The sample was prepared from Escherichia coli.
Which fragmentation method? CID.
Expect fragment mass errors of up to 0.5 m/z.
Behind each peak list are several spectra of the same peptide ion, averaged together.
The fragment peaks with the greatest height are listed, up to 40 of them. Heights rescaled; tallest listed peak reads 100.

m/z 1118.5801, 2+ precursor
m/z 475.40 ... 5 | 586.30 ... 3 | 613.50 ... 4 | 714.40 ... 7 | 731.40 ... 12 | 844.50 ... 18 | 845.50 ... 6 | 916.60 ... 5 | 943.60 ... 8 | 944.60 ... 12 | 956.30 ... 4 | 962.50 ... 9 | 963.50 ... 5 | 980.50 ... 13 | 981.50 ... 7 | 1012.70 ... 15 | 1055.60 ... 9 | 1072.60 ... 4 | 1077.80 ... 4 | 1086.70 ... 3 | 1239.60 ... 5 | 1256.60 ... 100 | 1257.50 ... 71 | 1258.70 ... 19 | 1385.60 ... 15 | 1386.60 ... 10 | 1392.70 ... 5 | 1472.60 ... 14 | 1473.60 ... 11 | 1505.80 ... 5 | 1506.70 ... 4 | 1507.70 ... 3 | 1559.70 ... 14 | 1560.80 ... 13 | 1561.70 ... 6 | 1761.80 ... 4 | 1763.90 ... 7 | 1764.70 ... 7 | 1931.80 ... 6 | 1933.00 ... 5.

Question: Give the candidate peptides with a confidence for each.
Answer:
1) IVLM[Oxidation]GFSSEPSEVIQQGITGK, 99%

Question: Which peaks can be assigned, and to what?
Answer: 475.40 [y5], 586.30 [y6-NH3], 714.40 [y7-NH3], 731.40 [y7], 844.50 [y8], 845.50 [y8 13C], 943.60 [y9], 956.30 [y18²⁺], 962.50 [b9-H2O], 963.50 [b9-H2O 13C], 980.50 [b9], 981.50 [b9 13C], 1012.70 [y19²⁺], 1055.60 [y10-NH3], 1072.60 [y10], 1239.60 [y12-NH3], 1256.60 [y12], 1257.50 [y12 13C], 1385.60 [y13], 1386.60 [y13 13C], 1392.70 [b13], 1472.60 [y14], 1473.60 [y14 13C], 1505.80 [b14], 1506.70 [b14 13C], 1559.70 [y15], 1560.80 [y15 13C], 1761.80 [b16], 1763.90 [y17], 1931.80 [b18], 1933.00 [b18 13C]

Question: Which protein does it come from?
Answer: Starvation-sensing protein RspB (rspB, P38105), residues 255 to 275.

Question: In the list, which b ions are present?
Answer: b9, b13, b14, b16 and b18.

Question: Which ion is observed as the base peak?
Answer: The ion y12 gives the peak at m/z 1256.60; it corresponds to the last 12 residues (PSEVIQQGITGK), charge 1+.

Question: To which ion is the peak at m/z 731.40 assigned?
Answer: m/z 731.40 is y7: the last 7 residues (QQGITGK), charge 1+.